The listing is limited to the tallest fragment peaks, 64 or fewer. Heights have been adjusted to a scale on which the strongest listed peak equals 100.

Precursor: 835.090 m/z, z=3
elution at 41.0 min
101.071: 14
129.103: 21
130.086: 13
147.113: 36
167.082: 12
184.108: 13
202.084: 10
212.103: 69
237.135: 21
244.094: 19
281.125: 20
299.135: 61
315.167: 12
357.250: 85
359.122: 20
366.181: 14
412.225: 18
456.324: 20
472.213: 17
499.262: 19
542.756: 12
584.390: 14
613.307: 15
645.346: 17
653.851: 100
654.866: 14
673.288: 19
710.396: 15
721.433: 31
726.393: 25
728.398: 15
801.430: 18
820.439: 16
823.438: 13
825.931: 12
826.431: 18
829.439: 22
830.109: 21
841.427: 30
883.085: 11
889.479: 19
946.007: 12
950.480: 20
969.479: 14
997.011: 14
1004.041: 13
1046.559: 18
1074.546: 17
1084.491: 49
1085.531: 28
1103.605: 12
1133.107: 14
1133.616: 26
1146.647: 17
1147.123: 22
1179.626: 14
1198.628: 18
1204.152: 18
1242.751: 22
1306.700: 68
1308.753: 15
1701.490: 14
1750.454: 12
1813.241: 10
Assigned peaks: 147.113 -> y1 +K; 357.250 -> y3 +PI; 456.324 -> y4 +V; 721.433 -> y6 +HQ; 1306.700 -> y11; 653.851 -> y11++; 710.396 -> y12++ +L; 946.007 -> y16++; 212.103 -> b2 +PN; 299.135 -> b3 +S; 412.225 -> b4 +L; 969.479 -> b9; 1084.491 -> b10 +D; 129.103 -> y1-H2O; 130.086 -> y1-NH3; 645.346 -> y11-NH3++; 823.438 -> y14-NH3++; 281.125 -> b3-H2O; 184.108 -> a2; 202.084 -> internal-NS; 244.094 -> internal-DQ; 315.167 -> internal-NSL; 359.122 -> internal-DQD; 101.071 -> imm(Q)
What it could be:
- PNSLSNLDQDLPNNM(ox)IHQVPIK (confident, 99%)
Mods: oxidation on M15
Bonds covered: 11 of 21
Source protein: UDP-glucose:glycoprotein glucosyltransferase 1 (UGGT1, Q9NYU2)
Residues: 1445-1466
Organism: Homo sapiens
Order not fixed by the main ion series: P1-N2, S5-N6, L7-Q9, P12-I16, H17-Q18, P20-I21

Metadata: Species of origin: Homo sapiens. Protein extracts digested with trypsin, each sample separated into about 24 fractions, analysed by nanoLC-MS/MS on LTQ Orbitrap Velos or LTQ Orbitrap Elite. Fragmentation technique: HCD.